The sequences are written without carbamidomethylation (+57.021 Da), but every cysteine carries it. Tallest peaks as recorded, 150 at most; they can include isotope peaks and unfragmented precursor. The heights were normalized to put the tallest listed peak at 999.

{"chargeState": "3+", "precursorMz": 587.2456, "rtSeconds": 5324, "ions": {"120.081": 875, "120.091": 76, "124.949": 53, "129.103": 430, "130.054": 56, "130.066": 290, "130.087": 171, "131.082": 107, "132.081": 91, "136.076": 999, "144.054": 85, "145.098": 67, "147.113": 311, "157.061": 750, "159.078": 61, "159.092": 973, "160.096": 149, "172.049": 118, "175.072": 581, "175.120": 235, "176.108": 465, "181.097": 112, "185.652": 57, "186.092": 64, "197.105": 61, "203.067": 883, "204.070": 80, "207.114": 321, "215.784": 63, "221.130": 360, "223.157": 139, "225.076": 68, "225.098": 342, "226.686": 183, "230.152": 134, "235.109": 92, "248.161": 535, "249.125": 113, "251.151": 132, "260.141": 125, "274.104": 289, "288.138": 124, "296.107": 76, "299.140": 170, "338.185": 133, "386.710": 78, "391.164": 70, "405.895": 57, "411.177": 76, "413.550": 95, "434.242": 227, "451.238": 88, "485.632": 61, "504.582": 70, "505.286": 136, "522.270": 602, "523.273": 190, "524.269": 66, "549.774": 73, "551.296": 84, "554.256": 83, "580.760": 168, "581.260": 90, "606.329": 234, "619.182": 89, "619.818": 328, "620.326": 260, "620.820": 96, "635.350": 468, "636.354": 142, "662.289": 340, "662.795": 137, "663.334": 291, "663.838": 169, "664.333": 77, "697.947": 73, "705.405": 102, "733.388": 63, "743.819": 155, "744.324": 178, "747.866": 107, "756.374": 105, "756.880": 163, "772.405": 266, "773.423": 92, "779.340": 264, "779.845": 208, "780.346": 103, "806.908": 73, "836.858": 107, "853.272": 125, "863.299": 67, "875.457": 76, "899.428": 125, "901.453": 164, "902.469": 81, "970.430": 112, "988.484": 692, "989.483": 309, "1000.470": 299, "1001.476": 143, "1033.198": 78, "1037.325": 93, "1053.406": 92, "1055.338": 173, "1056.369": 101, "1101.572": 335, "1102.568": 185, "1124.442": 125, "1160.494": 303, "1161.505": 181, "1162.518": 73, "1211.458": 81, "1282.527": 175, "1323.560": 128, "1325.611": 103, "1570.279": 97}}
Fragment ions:
| m/z | ion |
|---|---|
| 147.113 | y1 +K |
| 248.161 | y2 +T |
| 434.242 | y3 +W |
| 505.286 | y4 +A |
| 606.329 | y5 +T |
| 705.405 | y6 +V |
| 899.428 | y8 +GD[Cation:Na] |
| 1000.470 | y9 +T |
| 1160.494 | y10 +C |
| 580.760 | y10²⁺ |
| 1323.560 | y11 +Y |
| 662.289 | y11²⁺ |
| 743.819 | y12²⁺ +Y |
| 779.340 | y13²⁺ +A |
| 836.858 | y14²⁺ +D |
| 203.067 | b2 +SD |
| 274.104 | b3 +A |
| 1055.338 | b9 |
| 129.103 | y1-H2O |
| 130.087 | y1-NH3 |
| 230.152 | y2-H2O |
| 1037.325 | b9-H2O |
| 175.072 | a2 |
| 136.076 | Imm-Y |
| 159.092 | Imm-W |
| 160.096 | Imm-W 13C |
| 204.070 | b2 13C |
| 581.260 | y10²⁺ 13C |
| 662.795 | y11²⁺ 13C |
| 744.324 | y12²⁺ 13C |
| 779.845 | y13²⁺ 13C |
| 780.346 | y13²⁺ 13C2 |
| 1001.476 | y9 13C |
| 1161.505 | y10 13C |
| 1162.518 | y10 13C2 |
Proposed peptide: SDAYYCTGDVTAWTK and a sodium ion in place of a proton (+21.982 Da), position not fixed by the fragments
How sure: fairly confident
Runners-up: none close
Source protein: Poly [ADP-ribose] polymerase 1 (PARP1, P09874) | Position in protein: 306-320 | Protein's organism: Homo sapiens

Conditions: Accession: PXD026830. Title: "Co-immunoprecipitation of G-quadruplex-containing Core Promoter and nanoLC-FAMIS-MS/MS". The sample analysed here came from Homo sapiens. Experimental condition: strain: HEK293T; material: nuclear extract; extract: pull-down with biotinylated G4-containing core promoter DNA; treatment: vehicle (DMSO). The peptides come from proteins digested with trypsin. Mass spectrometer: Orbitrap Exploris 480. Fragmentation method: HCD.